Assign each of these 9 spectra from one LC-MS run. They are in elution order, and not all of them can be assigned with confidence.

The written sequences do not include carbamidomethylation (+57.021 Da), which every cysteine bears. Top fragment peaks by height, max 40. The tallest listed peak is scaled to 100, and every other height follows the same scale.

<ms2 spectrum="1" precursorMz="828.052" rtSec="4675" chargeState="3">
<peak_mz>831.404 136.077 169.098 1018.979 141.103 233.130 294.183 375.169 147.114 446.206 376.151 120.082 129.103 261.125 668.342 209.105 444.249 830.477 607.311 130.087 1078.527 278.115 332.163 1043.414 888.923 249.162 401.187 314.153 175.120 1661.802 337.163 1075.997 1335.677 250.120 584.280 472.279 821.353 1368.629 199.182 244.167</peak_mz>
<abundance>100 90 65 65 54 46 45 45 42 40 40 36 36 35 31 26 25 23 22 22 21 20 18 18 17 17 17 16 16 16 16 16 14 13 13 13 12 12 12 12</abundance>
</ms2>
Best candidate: APYNPYDPNDTRPPGGYPSEFK [0.90]
Chemical formula: C113H156N28O36
Share of listed intensity explained: 83%
Protein match: Mcu1p (MCU1, Q5AKZ4)
Species: Candida albicans
Order not shown by the fragments: A1-P2, P5-Y6, P8-D10, T11-R12, P13-Y17, P18-E20
Fragment matches: 120.082 imm F | 129.103 y(1)-H2O | 130.087 y(1)-NH3 | 136.077 imm Y | 141.103 a(2) | 147.114 y(1) | 169.098 b(2) | 233.130 internal PY-CO | 250.120 internal YN-CO | 261.125 internal PY | 278.115 internal YN | 294.183 y(2) | 314.153 b(3)-H2O | 332.163 b(3) | 375.169 internal PYN | 376.151 internal PYD | 446.206 b(4) | 584.280 internal PNDTR | 607.311 y(5) | 668.342 y(12)^2+ | 821.353 b(7) | 831.404 y(15)^2+ | 888.923 y(16)^2+ | 1018.979 y(18)^2+ | 1075.997 y(19)^2+ | 1078.527 y(10) | 1335.677 y(12) | 1661.802 y(15)

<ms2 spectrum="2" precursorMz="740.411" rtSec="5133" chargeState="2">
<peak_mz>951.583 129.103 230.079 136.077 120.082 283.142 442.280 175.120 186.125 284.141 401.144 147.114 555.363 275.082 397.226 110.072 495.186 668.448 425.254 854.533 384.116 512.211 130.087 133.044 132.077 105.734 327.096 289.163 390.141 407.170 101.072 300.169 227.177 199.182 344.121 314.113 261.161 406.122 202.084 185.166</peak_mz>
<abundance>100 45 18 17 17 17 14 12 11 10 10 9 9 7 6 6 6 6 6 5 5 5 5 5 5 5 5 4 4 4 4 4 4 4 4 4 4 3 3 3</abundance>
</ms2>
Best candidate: DNNGKPWILPAVR [0.99]
Chemical formula: C67H106N20O18
Share of listed intensity explained: 58%
Protein match: Aspartate aminotransferase (AAT21, Q59N40)
Species: Candida albicans
Order not shown by the fragments: D1-N2, P10-V12
Fragment matches: 175.120 y(1) | 186.125 internal GK | 199.182 internal IL-CO | 202.084 a(2) | 227.177 internal IL | 230.079 b(2) | 284.141 internal PW | 300.169 internal NGK | 327.096 b(3)-NH3 | 344.121 b(3) | 384.116 b(4)-NH3 | 397.226 internal PWI | 401.144 b(4) | 425.254 y(4)-NH3 | 442.280 y(4) | 512.211 b(5)-NH3 | 555.363 y(5) | 668.448 y(6) | 854.533 y(7) | 951.583 y(8)

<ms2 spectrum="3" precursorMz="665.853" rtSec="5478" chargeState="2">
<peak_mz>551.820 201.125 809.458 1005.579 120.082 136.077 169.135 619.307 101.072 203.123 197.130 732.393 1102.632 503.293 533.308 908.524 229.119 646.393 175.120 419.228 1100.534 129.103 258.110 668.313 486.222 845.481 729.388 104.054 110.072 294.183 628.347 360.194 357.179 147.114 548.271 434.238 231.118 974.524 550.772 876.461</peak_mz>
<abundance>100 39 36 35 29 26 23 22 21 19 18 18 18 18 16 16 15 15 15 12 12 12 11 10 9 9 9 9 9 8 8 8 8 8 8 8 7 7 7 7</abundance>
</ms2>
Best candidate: DLQELIAEGNTK [0.99]
Chemical formula: C56H95N15O22
Share of listed intensity explained: 29%
Protein match: Large ribosomal subunit protein P2B (RPP2B, Q9HFQ4)
Species: Candida albicans
Order not shown by the fragments: D1-L2, G9-T11
Fragment matches: 101.072 imm Q | 129.103 y(1)-H2O | 147.114 y(1) | 201.125 a(2) | 229.119 b(2) | 258.110 internal AEG | 357.179 b(3) | 419.228 y(4) | 486.222 b(4) | 548.271 y(5) | 619.307 y(6) | 732.393 y(7) | 845.481 y(8) | 974.524 y(9)

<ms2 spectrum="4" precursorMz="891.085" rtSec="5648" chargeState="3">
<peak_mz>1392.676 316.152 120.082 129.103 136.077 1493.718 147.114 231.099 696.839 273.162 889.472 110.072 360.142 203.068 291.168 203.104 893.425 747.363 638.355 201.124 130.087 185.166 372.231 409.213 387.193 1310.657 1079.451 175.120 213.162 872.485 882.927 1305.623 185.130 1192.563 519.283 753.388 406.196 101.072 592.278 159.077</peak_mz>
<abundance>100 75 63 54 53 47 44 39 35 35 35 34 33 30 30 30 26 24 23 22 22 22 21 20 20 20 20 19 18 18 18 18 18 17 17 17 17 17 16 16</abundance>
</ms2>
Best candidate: SDIASSAGENFVTPGQELDDTKFDK [0.90]
Chemical formula: C114H175N29O45
Share of listed intensity explained: 54%
Protein match: Ribosomal protein L9, N-terminal domain family protein (FOB64_001014, A0A8H6C573)
Species: Candida albicans
Order not shown by the fragments: S1-D2, S5-V12, P14-D19, T21-K22, F23-D24
Fragment matches: 101.072 imm Q | 120.082 imm F | 129.103 y(1)-H2O | 130.087 y(1)-NH3 | 147.114 y(1) | 159.077 internal AS | 185.130 internal IA | 201.124 internal VT | 203.068 b(2) | 316.152 b(3) | 387.193 b(4) | 409.213 y(3) | 638.355 y(5) | 696.839 y(12)^2+ | 747.363 y(13)^2+ | 753.388 y(6) | 1392.676 y(12) | 1493.718 y(13)

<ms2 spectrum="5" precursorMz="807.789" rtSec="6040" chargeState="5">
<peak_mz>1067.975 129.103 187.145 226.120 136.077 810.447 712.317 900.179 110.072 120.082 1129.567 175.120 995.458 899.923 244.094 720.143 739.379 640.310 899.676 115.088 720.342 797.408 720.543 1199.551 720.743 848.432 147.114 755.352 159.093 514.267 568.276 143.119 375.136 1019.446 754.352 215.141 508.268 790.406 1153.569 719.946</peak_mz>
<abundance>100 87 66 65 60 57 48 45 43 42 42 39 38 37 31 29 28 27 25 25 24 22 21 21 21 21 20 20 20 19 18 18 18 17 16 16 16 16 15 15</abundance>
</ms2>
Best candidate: TIPQPPGYVVGTVNDAYKPPSPEHYEGSYHWTYER [0.60]
Fragment matches: 110.072 imm H | 136.077 imm Y | 159.093 imm W | 175.120 y(1) | 187.145 a(2) | 215.141 b(2) | 514.267 internal PPGYV | 568.276 y(4) | 640.310 internal PQPPGY | 712.317 y(17)^3+ | 754.352 y(5) | 1019.446 y(16)^2+ | 1067.975 y(17)^2+

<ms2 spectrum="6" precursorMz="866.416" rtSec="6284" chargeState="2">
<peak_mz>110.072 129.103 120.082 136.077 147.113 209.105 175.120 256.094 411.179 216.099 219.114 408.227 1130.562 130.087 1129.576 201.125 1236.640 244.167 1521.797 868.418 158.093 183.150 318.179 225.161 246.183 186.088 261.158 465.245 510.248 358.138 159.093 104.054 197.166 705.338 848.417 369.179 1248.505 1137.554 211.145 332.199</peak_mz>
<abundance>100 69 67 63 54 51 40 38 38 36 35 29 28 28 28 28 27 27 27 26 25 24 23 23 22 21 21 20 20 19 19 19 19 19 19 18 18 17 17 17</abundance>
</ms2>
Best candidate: SQMPLAGNIDGLDMGGR [0.60]
Fragment matches: 104.054 imm M | 158.093 y(1)-NH3 | 175.120 y(1) | 216.099 b(2) | 705.338 y(7)

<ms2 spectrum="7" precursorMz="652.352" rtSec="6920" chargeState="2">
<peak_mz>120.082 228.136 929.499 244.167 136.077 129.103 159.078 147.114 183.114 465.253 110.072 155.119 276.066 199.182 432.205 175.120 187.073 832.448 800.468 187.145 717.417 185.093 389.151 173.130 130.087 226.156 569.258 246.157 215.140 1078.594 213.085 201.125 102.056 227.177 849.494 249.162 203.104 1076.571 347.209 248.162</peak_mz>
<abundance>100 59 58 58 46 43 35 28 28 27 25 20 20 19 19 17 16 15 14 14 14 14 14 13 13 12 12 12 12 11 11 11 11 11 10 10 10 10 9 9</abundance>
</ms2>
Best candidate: AGVFPDLNELTK [0.99]
Chemical formula: C59H94N14O19
Share of listed intensity explained: 45%
Protein match: Glutamine--fructose-6-phosphate aminotransferase [isomerizing] (GFA1, P53704)
Species: Candida albicans
Order not shown by the fragments: A1-V3, L7-L10
Fragment matches: 102.056 imm E | 120.082 imm F | 129.103 y(1)-H2O | 130.087 y(1)-NH3 | 147.114 y(1) | 228.136 b(3) | 248.162 y(2) | 465.253 y(8)^2+ | 569.258 internal PDLNE | 717.417 y(6) | 832.448 y(7) | 929.499 y(8) | 1076.571 y(9)

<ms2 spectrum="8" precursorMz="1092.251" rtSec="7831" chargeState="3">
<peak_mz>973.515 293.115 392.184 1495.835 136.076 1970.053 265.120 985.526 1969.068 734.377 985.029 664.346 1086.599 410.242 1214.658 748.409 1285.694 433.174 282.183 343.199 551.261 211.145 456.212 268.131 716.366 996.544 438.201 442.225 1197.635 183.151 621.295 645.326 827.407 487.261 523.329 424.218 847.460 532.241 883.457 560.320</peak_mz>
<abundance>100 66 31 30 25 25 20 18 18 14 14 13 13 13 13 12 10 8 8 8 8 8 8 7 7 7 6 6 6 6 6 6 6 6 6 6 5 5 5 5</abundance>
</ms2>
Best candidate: YEVLSAAIGTSTLPSTSTPLAQIPGATSHLYK [0.90]
Chemical formula: C147H236N36O48
Share of listed intensity explained: 78%
Protein match: Cytochrome b-c1 complex subunit 2, mitochondrial (QCR2, P83782)
Species: Candida albicans
Order not shown by the fragments: Y1-E2, L4-A7, G9-L13, P14-T18, P19-L20, P24-A26, T27-S28, H29-K32
Fragment matches: 136.076 imm Y | 183.151 internal LP-CO | 211.145 internal LP | 265.120 a(2) | 282.183 internal PLA | 293.115 b(2) | 343.199 internal LSAA | 392.184 b(3) | 410.242 internal PLAQ | 487.261 y(9)^2+ | 523.329 internal PLAQI | 551.261 internal PGATSH | 560.320 y(4) | 645.326 b(6)-H2O | 716.366 b(7)-H2O | 734.377 b(7) | 748.409 y(6) | 847.460 b(8) | 973.515 y(9) | 985.029 y(19)^2+ | 985.526 y(19)^2+ 13C | 1086.599 y(10) | 1197.635 y(11)-NH3 | 1214.658 y(11) | 1285.694 y(12) | 1495.835 y(14)

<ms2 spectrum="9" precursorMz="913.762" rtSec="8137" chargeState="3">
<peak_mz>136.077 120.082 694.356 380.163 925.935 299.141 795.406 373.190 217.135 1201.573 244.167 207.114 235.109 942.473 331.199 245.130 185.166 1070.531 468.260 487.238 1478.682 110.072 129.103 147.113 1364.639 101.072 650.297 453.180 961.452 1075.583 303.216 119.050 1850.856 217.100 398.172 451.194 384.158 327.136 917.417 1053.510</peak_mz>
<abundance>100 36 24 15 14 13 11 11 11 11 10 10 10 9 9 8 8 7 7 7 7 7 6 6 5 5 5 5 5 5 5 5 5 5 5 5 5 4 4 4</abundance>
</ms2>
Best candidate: FSYYGLSAPFQNYMQFTPEHSPK [0.99]
Chemical formula: C129H175N29O36S
Share of listed intensity explained: 92%
Protein match: Ptr22p (PTR22, Q59ST2)
Species: Candida albicans
Order not shown by the fragments: F1-S2, Y4-S7, P9-Q11, P18-E19
Fragment matches: 101.072 imm Q | 110.072 imm H | 120.082 imm F | 129.103 y(1)-H2O | 136.077 imm Y | 147.113 y(1) | 207.114 a(2) | 217.100 b(2)-H2O | 217.135 internal PF-CO | 235.109 b(2) | 244.167 y(2) | 245.130 internal PF | 299.141 internal YY-CO | 327.136 internal YY | 331.199 y(3) | 373.190 internal PFQ | 380.163 b(3)-H2O | 384.158 internal YYG | 398.172 b(3) | 451.194 internal PEHS | 468.260 y(4) | 650.297 internal PFQNY | 694.356 y(6) | 795.406 y(7) | 917.417 y(15)-NH3^2+ | 925.935 y(15)^2+ | 942.473 y(8) | 961.452 y(16)^2+ | 1053.510 y(9)-NH3 | 1070.531 y(9) | 1201.573 y(10) | 1364.639 y(11) | 1478.682 y(12) | 1850.856 y(15)

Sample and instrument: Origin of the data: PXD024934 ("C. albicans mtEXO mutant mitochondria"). Derived from Candida albicans. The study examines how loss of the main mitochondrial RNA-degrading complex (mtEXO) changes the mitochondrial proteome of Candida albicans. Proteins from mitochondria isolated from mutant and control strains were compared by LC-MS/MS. Recorded for this sample: material: isolated mitochondria; extract: FASP trypsin digest. The protease used was trypsin. Recorded with HCD fragmentation (instrument: LTQ Orbitrap Elite).